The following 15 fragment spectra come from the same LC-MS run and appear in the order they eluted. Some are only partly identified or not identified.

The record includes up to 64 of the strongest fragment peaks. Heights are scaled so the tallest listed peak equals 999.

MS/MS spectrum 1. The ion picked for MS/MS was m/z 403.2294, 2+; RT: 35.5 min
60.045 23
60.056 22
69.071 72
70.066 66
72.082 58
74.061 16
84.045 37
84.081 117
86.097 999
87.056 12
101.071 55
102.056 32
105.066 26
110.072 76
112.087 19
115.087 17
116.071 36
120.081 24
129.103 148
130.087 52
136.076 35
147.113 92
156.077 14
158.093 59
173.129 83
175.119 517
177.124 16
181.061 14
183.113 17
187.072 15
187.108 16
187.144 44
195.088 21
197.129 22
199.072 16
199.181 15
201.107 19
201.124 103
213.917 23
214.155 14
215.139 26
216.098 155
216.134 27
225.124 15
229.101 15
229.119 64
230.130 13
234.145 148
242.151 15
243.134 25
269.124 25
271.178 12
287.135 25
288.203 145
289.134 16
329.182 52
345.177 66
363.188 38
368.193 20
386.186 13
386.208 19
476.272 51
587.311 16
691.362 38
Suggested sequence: ISQLESK as its M+1 isotope
Est. probability: 0.99
Precursor neutral mass: 804.444 Da (M+1 peak); Stretches of unproven order: none
Assigned peaks:
y1+: 147.113
y2+: 234.145
y3+: 363.188
y4+: 476.272
y6+: 691.362
b2+: 201.124
b3+: 329.182
y1-H2O+: 129.103
y1-NH3+: 130.087
y2-H2O+: 216.134
y3-H2O+: 345.177
b2-H2O+: 183.113
a2+: 173.129
QL-CO internal: 214.155
LE-CO internal: 215.139
SQ internal: 216.098
LE-H2O internal: 225.124
QL internal: 242.151
LE internal: 243.134
immonium S: 60.045
immonium E-H2O: 84.045
immonium K-NH3: 84.081
immonium L/I: 86.097
immonium Q: 101.071
immonium E: 102.056

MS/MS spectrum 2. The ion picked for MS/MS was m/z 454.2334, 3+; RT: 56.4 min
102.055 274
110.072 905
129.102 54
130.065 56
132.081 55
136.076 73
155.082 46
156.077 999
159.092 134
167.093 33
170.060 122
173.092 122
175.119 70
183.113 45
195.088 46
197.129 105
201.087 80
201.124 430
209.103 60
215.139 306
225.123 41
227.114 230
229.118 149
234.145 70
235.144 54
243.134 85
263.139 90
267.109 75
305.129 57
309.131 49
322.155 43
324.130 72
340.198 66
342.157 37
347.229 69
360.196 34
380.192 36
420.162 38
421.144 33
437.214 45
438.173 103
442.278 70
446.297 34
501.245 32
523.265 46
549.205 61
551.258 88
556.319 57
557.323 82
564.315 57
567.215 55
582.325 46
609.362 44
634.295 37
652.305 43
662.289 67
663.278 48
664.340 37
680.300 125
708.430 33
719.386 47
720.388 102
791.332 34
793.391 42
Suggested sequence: VELENGHEILAH
Est. probability: 0.99
Precursor neutral mass: 1359.678 Da; Stretches of unproven order: V1-E2, L3-G6, E8-I9
Assigned peaks:
y1+: 156.077
y2+: 227.114
y3+: 340.198
y5+: 582.325
y6+: 719.386
y6++: 360.196
b2+: 229.118
y2-H2O+: 209.103
y5-H2O+: 564.315
y8-NH3++: 437.214
y9-H2O++: 501.245
a2+: 201.124
GH-CO internal: 167.093
GH internal: 195.088
EL-CO internal: 215.139
EL-H2O internal: 225.123
EL internal: 243.134
HE internal: 267.109
NGH internal: 309.131
GHE internal: 324.130
HEI internal: 380.192
ENGH internal: 438.173
immonium E: 102.055
immonium H: 110.072

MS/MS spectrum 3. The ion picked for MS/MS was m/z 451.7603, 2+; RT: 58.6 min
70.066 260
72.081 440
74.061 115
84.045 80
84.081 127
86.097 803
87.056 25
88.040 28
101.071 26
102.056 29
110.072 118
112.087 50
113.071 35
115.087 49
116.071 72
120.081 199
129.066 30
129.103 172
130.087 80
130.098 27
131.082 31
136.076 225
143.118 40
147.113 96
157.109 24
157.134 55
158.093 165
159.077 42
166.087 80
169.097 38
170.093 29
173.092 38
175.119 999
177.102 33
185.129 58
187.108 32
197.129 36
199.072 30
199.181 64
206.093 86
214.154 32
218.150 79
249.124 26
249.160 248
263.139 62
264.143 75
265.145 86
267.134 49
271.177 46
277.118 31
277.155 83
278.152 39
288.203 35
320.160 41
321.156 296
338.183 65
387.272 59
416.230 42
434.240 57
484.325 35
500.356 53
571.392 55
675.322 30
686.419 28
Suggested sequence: GGTDALVLR as its M+1 isotope
Est. probability: 0.99
Precursor neutral mass: 901.506 Da (M+1 peak); Stretches of unproven order: G1-T3
Assigned peaks:
y1+: 175.119
y2+: 288.203
y3+: 387.272
y4+: 500.356
y5+: 571.392
y6+: 686.419
y1-H2O+: 157.109
y1-NH3+: 158.093
y2-NH3+: 271.177
a2+: 87.056
GT-CO internal: 131.082
AL-CO internal: 157.134
GT internal: 159.077
AL internal: 185.129
immonium V: 72.081
immonium T: 74.061
immonium L/I: 86.097
immonium D: 88.040
immonium R-NH3: 112.087

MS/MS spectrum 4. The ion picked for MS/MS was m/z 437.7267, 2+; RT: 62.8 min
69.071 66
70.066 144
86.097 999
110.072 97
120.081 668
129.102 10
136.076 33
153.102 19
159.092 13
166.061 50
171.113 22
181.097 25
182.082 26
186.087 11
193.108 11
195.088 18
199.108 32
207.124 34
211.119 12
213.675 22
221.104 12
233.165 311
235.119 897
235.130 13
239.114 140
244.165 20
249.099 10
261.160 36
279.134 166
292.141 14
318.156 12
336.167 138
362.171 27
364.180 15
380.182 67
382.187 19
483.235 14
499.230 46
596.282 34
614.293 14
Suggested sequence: IFPHTPY
Est. probability: 0.25
Close rivals: something unlisted (0.75)
Precursor neutral mass: 873.439 Da
Assigned peaks:
y1+: 182.082
y2+: 279.134
y3+: 380.182
y5+: 614.293
b2+: 261.160
y3-H2O+: 362.171
y4-H2O+: 499.230
y5-H2O+: 596.282
a2+: 233.165
TP-CO internal: 171.113
TP-H2O internal: 181.097
TP internal: 199.108
PH-CO internal: 207.124
HT-CO internal: 211.119
HT-H2O internal: 221.104
PH internal: 235.119
HT internal: 239.114
PHT-H2O internal: 318.156
PHT internal: 336.167
FPH internal: 382.187
FPHT internal: 483.235
immonium P: 70.066
immonium L/I: 86.097
immonium H: 110.072
immonium F: 120.081
immonium Y: 136.076

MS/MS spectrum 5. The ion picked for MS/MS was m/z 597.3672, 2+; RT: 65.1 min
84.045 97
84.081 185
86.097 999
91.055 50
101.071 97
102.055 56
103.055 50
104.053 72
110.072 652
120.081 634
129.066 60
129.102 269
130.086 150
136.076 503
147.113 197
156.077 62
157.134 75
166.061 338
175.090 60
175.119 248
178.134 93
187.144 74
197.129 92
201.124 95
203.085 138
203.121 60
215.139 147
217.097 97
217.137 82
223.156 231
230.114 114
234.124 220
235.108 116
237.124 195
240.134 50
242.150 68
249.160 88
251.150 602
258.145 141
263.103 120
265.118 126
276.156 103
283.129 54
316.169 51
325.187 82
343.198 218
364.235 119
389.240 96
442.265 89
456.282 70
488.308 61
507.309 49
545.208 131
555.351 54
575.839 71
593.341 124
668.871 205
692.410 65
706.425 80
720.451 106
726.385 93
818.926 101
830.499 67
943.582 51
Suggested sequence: IHITQIVIEK
Est. probability: 0.99
Precursor neutral mass: 1192.720 Da; Stretches of unproven order: I1-H2, T4-Q5
Assigned peaks:
y1+: 147.113
y2+: 276.156
y3+: 389.240
y4+: 488.308
y7+: 830.499
y8+: 943.582
b2+: 251.150
b3+: 364.235
b5+: 593.341
b6+: 706.425
y1-H2O+: 129.102
y1-NH3+: 130.086
y2-H2O+: 258.145
a2+: 223.156
ITQ-H2O internal: 325.187
ITQ internal: 343.198
TQIV internal: 442.265
ITQI internal: 456.282
immonium E-H2O: 84.045
immonium K-NH3: 84.081
immonium L/I: 86.097
immonium Q: 101.071
immonium E: 102.055
immonium H: 110.072

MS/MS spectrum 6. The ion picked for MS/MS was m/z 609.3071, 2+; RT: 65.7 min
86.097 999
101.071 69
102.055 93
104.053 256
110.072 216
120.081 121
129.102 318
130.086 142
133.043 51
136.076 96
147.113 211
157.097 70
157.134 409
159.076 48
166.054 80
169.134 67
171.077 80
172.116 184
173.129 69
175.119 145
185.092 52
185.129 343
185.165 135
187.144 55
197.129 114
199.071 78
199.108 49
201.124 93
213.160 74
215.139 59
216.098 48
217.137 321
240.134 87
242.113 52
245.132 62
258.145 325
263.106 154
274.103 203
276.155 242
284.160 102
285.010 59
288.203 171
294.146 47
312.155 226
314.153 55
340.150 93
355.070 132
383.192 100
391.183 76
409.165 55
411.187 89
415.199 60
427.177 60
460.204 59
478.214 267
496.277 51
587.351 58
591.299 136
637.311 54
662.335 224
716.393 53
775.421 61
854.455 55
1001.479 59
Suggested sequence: MLSE(-18.01)IAISDEK
Est. probability: 0.50
Close rivals: MLS(-18.01)EIAISDEK (0.40)
The peaks do not settle the modification site.
Precursor neutral mass: 1216.600 Da
Assigned peaks (top candidate):
y1+: 147.113
y2+: 276.155
y3+: 391.183
y4+: 478.214
y5+: 591.299
y6+: 662.335
y7+: 775.421
b2+: 245.132
y1-H2O+: 129.102
y1-NH3+: 130.086
y2-H2O+: 258.145
y4-H2O+: 460.204
b3-H2O+: 314.153
a2+: 217.137
LSE(-18.01)-H2O internal: 294.146
LSE(-18.01) internal: 312.155
SE(-18.01)IA internal: 383.192
immonium L/I: 86.097
immonium E: 102.055
immonium M: 104.053

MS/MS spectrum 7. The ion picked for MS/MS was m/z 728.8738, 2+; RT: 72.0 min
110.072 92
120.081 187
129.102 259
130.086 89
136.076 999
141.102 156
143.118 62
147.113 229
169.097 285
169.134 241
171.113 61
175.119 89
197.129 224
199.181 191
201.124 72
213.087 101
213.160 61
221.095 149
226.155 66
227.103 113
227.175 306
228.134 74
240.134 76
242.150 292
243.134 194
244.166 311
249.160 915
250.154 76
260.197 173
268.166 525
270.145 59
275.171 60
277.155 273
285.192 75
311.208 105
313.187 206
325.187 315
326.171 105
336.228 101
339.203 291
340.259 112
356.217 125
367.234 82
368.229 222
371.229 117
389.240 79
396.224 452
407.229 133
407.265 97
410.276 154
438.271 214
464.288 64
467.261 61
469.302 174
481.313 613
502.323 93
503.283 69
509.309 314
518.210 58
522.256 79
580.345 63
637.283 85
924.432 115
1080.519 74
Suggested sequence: YIVGVSTVDDYPK as its M+1 isotope
Est. probability: 0.99
Precursor neutral mass: 1455.733 Da (M+1 peak); Stretches of unproven order: Y1-I2, G4-V5, S6-V8
Assigned peaks:
y1+: 147.113
y2+: 244.166
y3+: 407.229
y4+: 522.256
y5+: 637.283
y8+: 924.432
y10+: 1080.519
b2+: 277.155
y1-H2O+: 129.102
y1-NH3+: 130.086
y2-H2O+: 226.155
a2+: 249.160
immonium Y: 136.076

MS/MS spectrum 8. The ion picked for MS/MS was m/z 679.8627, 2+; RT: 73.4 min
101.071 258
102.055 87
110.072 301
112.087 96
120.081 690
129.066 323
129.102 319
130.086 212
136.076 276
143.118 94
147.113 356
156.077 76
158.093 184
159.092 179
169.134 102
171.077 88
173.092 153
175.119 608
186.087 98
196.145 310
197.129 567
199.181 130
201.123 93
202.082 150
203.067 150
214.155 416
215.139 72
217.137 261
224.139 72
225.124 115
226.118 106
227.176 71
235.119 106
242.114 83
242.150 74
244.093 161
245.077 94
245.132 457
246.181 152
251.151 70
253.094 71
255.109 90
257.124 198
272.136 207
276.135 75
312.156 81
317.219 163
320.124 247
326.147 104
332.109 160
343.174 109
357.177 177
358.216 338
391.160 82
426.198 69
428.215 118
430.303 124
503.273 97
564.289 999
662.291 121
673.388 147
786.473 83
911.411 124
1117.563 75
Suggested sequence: QISDEINELAVK
Est. probability: 0.99
Precursor neutral mass: 1357.711 Da; Stretches of unproven order: Q1-I2, S3-E5, N7-E8
Assigned peaks:
y1+: 147.113
y2+: 246.181
y3+: 317.219
y4+: 430.303
y6+: 673.388
y7+: 786.473
b2+: 242.150
y1-H2O+: 129.102
y1-NH3+: 130.086
b2-H2O+: 224.139
b2-NH3+: 225.124
b3-NH3+: 312.156
b4-H2O+: 426.198
b8-H2O+: 911.411
a1+: 101.071
a2+: 214.155
SDE internal: 332.109
EIN internal: 357.177
NELA internal: 428.215
immonium E: 102.055

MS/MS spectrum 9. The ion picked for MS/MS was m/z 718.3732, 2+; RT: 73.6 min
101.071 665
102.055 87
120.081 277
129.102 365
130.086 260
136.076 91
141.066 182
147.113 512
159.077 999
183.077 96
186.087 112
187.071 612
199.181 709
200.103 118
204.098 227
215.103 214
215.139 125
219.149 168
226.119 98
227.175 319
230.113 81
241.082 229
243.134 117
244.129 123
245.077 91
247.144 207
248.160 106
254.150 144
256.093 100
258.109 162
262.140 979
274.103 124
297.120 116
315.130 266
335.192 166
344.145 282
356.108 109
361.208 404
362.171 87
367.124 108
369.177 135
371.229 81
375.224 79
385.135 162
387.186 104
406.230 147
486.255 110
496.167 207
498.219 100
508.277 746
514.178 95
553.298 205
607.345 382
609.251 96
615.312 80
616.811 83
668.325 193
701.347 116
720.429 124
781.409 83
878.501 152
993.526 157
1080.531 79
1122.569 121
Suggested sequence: LLEANNLDFASTK
Est. probability: 0.99
Precursor neutral mass: 1434.732 Da; Stretches of unproven order: A4-N6
Assigned peaks:
y1+: 147.113
y2+: 248.160
y3+: 335.192
y4+: 406.230
y5+: 553.298
y6+: 668.325
y7+: 781.409
y10+: 1080.531
b2+: 227.175
y1-H2O+: 129.102
y1-NH3+: 130.086
a2+: 199.181
EAN-H2O internal: 297.120
EAN internal: 315.130
immonium E: 102.055
immonium F: 120.081

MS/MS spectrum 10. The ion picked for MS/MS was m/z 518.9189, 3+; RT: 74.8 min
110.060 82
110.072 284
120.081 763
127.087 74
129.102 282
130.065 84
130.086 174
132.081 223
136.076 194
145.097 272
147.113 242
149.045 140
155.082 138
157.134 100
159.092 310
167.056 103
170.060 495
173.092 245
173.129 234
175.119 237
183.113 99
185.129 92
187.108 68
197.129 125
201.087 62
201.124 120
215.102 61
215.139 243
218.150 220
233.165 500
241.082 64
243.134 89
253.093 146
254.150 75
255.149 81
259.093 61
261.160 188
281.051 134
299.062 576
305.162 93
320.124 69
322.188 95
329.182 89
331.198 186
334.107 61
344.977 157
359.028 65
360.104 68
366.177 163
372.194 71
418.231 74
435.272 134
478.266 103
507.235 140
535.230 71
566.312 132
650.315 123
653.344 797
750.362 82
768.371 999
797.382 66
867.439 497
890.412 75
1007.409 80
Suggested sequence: WLDHIDEDLAEAK
Est. probability: 0.90
Precursor neutral mass: 1553.735 Da; Stretches of unproven order: W1-I5, D6-L9, A10-E11
Assigned peaks:
y1+: 147.113
y2+: 218.150
y4+: 418.231
y8+: 890.412
y1-H2O+: 129.102
y1-NH3+: 130.086
y2-NH3+: 201.124
y3-H2O+: 329.182
immonium H: 110.072
immonium W: 159.092

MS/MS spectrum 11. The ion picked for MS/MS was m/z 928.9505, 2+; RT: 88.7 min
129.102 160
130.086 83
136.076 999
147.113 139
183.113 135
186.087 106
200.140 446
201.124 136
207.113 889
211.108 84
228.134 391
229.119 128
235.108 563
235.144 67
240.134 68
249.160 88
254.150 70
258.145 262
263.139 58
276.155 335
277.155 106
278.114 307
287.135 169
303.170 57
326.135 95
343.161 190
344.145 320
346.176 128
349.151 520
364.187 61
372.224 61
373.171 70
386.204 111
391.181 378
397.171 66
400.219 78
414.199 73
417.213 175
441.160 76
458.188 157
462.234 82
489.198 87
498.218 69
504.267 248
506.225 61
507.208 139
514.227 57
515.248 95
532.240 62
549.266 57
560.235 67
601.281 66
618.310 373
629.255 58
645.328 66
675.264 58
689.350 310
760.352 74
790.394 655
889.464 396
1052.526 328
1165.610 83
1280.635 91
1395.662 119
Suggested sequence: AYNLDDLYVTANIDEK
Est. probability: 0.99
Precursor neutral mass: 1855.886 Da; Stretches of unproven order: A1-Y2
Assigned peaks:
y1+: 147.113
y2+: 276.155
y3+: 391.181
y4+: 504.267
y5+: 618.310
y6+: 689.350
y7+: 790.394
y8+: 889.464
y9+: 1052.526
y10+: 1165.610
y11+: 1280.635
y12+: 1395.662
b2+: 235.108
b3+: 349.151
b4+: 462.234
y1-H2O+: 129.102
y1-NH3+: 130.086
y2-H2O+: 258.145
y3-H2O+: 373.171
y5-NH3+: 601.281
b5-NH3+: 560.235
b6-NH3+: 675.264
a2+: 207.113
VT-H2O internal: 183.113
AN internal: 186.087
NL-CO internal: 200.140
VT internal: 201.124
NL internal: 228.134
LD internal: 229.119
YV-CO internal: 235.144
LY-CO internal: 249.160
YV internal: 263.139
LY internal: 277.155
YN internal: 278.114
TAN internal: 287.135
NLD internal: 343.161
LDD internal: 344.145
YVT-H2O internal: 346.176
YVT internal: 364.187
VTAN internal: 386.204
TANI internal: 400.219
ANID internal: 414.199
NLDD internal: 458.188
YNLD internal: 506.225
DDLY internal: 507.208
immonium Y: 136.076

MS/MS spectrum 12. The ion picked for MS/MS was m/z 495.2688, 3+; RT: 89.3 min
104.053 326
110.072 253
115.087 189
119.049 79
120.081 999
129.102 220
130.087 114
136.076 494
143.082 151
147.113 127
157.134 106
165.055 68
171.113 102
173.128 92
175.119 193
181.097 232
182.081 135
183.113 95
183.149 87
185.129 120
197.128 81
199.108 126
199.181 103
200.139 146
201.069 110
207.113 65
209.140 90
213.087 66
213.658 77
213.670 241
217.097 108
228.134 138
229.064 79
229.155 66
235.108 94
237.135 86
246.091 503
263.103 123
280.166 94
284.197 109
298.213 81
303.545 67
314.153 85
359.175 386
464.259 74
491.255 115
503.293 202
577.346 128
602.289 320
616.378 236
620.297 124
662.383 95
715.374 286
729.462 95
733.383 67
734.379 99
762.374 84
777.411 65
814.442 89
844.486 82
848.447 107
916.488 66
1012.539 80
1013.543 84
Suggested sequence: none found
Precursor neutral mass: 1482.785 Da

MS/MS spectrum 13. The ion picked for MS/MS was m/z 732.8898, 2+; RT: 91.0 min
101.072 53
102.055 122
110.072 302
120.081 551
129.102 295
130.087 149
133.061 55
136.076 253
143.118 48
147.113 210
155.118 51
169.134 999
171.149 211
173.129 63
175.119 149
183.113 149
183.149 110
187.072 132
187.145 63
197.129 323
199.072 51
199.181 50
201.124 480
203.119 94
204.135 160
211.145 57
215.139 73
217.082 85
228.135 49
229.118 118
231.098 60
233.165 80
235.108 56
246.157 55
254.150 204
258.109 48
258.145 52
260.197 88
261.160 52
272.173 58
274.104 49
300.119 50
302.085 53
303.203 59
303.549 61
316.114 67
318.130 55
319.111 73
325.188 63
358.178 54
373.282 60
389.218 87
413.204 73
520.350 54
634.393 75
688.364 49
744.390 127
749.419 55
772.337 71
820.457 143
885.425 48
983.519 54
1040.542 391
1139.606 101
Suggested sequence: EVPVGYAN(+0.98)NFLLK
Est. probability: 0.90
Close rivals: EVPVGYANN(+0.98)FLLK (0.05)
The peaks do not settle the modification site.
Precursor neutral mass: 1463.765 Da; Stretches of unproven order: E1-V2
Assigned peaks (top candidate):
y1+: 147.113
y2+: 260.197
y3+: 373.282
y4+: 520.350
y5+: 634.393
y6+: 749.419
y7+: 820.457
y8+: 983.519
y9+: 1040.542
y10+: 1139.606
b2+: 229.118
y1-H2O+: 129.102
y1-NH3+: 130.087
a1+: 102.055
a2+: 201.124
PVG internal: 254.150
immonium F: 120.081
immonium Y: 136.076

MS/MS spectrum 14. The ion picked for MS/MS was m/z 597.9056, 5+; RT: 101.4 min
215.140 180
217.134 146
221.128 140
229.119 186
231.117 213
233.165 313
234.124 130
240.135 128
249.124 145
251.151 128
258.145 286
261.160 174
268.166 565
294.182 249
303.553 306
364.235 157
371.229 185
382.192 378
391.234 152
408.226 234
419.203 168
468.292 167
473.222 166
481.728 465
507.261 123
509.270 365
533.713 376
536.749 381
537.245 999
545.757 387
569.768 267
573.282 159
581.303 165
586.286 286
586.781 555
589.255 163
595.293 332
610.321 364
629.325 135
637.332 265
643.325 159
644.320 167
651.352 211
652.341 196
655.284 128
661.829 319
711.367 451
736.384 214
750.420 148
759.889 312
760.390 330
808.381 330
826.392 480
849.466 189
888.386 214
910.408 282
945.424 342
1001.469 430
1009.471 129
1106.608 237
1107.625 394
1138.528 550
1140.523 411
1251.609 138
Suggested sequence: MVEGLMHDLNITIPVAIHLDHGSSFE(-18.01)K
Est. probability: 0.20
Close rivals: MVEGLMHDLNITIPVAIHLD(-18.01)HGSSFEK (0.05); something unlisted (0.75)
The peaks do not settle the modification site.
Precursor neutral mass: 2984.492 Da
Assigned peaks (top candidate):
y2+: 258.145
y8+: 888.386
y9+: 1001.469
y10+: 1138.528
y10++: 569.768
y11+: 1251.609
y12++: 661.829
y13++: 711.367
y14++: 759.889
b2+: 231.117
b10+: 1140.523
y2-H2O+: 240.135
PVA internal: 268.166
IHL internal: 364.235
LMH internal: 382.192
y14++ isotope: 760.390

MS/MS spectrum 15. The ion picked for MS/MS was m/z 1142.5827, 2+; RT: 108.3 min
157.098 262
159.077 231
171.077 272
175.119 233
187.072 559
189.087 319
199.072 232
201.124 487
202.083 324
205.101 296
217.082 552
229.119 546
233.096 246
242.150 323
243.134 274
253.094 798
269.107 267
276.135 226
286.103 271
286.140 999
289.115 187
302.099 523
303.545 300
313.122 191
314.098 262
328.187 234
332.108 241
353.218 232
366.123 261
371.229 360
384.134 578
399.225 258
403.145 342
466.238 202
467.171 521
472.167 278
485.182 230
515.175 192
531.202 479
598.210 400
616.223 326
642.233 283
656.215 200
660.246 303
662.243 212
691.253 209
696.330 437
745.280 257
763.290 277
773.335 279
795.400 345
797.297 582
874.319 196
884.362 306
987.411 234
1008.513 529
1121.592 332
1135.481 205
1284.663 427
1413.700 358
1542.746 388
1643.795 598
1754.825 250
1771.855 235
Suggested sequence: IDGILQTEEYINVVTEQYR as its M+1 isotope
Est. probability: 0.99
Precursor neutral mass: 2283.151 Da (M+1 peak); Stretches of unproven order: I1-D2, N12-V13, T15-E16, Q17-Y18
Assigned peaks:
y1+: 175.119
y3+: 466.238
y5+: 696.330
y6+: 795.400
y8+: 1008.513
y9+: 1121.592
y10+: 1284.663
y11+: 1413.700
y12+: 1542.746
y13+: 1643.795
y14+: 1771.855
b2+: 229.119
b3+: 286.140
b4+: 399.225
y14-NH3+: 1754.825
a2+: 201.124
a4+: 371.229

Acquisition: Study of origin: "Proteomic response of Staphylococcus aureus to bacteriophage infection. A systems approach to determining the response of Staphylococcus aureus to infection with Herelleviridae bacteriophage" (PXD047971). Origin (species): Staphylococcus aureus. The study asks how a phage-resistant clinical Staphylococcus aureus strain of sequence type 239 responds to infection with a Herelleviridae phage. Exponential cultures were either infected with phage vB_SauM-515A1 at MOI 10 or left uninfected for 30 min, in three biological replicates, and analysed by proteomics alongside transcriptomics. Conditions of this sample: strain: SA191REV (sequence type 239); material: cells; medium: LB. Protease: trypsin. For these measurements the instrument was Q Exactive HF.